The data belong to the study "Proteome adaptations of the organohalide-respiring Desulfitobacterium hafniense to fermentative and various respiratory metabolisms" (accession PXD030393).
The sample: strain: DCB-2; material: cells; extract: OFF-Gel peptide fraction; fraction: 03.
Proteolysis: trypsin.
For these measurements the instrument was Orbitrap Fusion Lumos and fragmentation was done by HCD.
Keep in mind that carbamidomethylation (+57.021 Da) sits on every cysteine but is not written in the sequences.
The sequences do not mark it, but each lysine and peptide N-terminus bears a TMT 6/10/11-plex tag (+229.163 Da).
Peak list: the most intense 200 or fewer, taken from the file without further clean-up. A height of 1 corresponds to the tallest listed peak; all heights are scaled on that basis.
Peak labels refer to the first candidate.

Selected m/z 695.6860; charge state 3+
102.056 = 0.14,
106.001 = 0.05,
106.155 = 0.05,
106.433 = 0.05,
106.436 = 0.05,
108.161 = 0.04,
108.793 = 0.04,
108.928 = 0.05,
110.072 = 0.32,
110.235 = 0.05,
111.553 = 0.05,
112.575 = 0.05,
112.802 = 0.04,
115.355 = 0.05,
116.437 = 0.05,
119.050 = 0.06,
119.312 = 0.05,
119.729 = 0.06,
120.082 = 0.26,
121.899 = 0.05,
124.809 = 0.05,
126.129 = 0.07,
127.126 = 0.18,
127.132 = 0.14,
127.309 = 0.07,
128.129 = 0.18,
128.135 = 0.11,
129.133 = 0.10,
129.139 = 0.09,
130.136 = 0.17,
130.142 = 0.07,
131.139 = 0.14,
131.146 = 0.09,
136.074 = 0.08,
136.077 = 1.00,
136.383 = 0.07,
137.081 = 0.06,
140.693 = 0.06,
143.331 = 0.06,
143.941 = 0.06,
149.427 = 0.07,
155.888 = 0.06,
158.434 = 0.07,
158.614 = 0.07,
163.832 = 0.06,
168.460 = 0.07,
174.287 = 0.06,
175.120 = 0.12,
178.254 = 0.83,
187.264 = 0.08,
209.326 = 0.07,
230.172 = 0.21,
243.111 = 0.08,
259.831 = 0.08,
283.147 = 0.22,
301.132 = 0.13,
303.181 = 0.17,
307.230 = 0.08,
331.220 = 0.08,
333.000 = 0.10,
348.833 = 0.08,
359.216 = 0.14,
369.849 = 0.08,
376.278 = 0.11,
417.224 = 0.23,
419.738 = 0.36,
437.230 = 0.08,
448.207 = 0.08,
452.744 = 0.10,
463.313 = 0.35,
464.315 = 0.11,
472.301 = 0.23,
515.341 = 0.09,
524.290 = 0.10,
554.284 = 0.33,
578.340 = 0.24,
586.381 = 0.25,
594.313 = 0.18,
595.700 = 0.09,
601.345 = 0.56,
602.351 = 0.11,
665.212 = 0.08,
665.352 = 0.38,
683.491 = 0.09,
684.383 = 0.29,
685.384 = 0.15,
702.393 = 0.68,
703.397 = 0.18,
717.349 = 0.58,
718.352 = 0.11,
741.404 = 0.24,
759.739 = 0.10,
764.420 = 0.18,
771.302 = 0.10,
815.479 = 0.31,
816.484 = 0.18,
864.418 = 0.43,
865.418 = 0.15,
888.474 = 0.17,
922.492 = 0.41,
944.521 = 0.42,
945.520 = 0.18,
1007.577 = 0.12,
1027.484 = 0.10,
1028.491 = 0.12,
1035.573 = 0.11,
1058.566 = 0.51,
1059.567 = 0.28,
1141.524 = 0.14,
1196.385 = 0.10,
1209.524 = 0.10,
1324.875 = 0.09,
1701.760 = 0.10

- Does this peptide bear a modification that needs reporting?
  The answer is no.

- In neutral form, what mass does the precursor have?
  2084.036 Da, calculated as (m/z − 1.00728) × 3.

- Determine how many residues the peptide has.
  Residues: 14.

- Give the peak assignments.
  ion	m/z
imm. Y	136.08
b4	702.39
y5	717.35
b3	601.35
b7	1058.57
y6	864.42
b6	944.52
y4	554.28
imm. H	110.07
b5	815.48
b4-H2O	684.38
b7+i	1059.57
imm. F	120.08
b2	472.30
y3	417.22
tag ion	230.17
reporter ion	127.13
b6+i	945.52
b4+i	703.40
reporter ion	128.13
b5+i	816.48
reporter ion	130.14
y2	303.18
b4-H2O+i	685.38
y6+i	865.42
imm. E	102.06
reporter ion	131.14
b1	359.22
reporter ion	127.13
y8	1141.52
internal YH	301.13
y7+i	1028.49
y1	175.12
y5+i	718.35
reporter ion	128.14
b3+i	602.35
y7	1027.48
reporter ion	129.13
reporter ion	129.14
reporter ion	131.15
a1	331.22
internal NQ	243.11
reporter ion	126.13
reporter ion	130.14
imm. Y+i	137.08

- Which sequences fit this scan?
  * ELETLENYFYHNQR: very high, 99%

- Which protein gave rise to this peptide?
  Histidine kinase (Dhaf_0099, B8FY63), residues 465 to 478.

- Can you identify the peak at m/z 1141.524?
  m/z 1141.524 is assigned as y8, that is, the last 8 residues (NYFYHNQR), charge 1+.

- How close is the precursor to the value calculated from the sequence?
  Since the calculated m/z is 695.6795, the error works out to +9.4 ppm.

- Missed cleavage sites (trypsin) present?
  Count: 0.